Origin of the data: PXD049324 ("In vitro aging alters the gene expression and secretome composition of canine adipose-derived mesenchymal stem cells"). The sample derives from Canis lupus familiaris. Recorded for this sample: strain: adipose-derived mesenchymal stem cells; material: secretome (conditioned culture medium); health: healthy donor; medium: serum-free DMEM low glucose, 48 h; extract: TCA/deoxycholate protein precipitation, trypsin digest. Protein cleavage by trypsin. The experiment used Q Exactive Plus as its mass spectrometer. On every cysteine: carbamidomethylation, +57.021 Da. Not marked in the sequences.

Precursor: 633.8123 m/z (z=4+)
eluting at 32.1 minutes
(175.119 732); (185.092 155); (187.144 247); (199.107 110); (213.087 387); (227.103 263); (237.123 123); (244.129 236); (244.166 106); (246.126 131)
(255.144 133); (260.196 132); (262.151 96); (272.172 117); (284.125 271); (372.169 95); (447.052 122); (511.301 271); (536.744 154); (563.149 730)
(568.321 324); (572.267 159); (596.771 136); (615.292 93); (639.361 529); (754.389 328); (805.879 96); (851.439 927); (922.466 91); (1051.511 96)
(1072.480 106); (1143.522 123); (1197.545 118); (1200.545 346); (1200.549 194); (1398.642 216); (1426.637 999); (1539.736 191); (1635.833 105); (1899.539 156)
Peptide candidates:
1. YAHSLYHEAAGPELAAPDAGPAAPR, very high, 99%
Mods: none
Chemical formula: C113H166N32O35
Calculated mass: 2531.2193 Da
Intensity explained: 72%
Bond coverage: 14 of 24
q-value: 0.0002
Precursor neutral mass: 2531.220 Da
Residues whose order the peaks leave open: Y1-H3, S4-A9, P12-E13, P21-A23
Peak assignments: y(1) = 175.119 | internal PD-CO = 185.092 | internal PE-CO = 199.107 | internal PD = 213.087 | internal PE = 227.103 | y(2)-NH3 = 255.144 | y(2) = 272.172 | internal GPE = 284.125 | b(3) = 372.169 | y(5) = 511.301 | b(9)^2 = 536.744 | y(6) = 568.321 | b(10)^2 = 572.267 | y(7) = 639.361 | y(8) = 754.389 | b(15)^2 = 805.879 | y(9) = 851.439 | y(10) = 922.466 | b(9) = 1072.480 | b(10) = 1143.522 | b(11) = 1200.545 | a(13) = 1398.642 | b(13) = 1426.637 | b(14) = 1539.736